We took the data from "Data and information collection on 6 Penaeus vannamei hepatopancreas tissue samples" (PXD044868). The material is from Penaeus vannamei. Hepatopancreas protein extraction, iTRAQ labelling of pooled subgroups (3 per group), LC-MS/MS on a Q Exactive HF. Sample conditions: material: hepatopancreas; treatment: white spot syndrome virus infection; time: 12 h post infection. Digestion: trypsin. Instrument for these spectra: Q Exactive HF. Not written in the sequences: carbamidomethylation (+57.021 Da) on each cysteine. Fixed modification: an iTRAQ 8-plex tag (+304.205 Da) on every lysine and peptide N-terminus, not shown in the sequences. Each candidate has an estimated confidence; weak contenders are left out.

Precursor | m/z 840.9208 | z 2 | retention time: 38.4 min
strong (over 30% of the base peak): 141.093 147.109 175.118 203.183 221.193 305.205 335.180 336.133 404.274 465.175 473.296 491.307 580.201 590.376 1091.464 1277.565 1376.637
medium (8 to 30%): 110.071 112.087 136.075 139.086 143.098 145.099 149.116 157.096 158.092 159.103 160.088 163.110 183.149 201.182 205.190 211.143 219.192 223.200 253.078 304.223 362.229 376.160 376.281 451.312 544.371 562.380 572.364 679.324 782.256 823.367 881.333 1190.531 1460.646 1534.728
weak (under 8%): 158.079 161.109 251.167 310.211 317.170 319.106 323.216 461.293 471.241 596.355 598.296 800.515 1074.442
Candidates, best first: not identified
Measured neutral mass: 1679.827 Da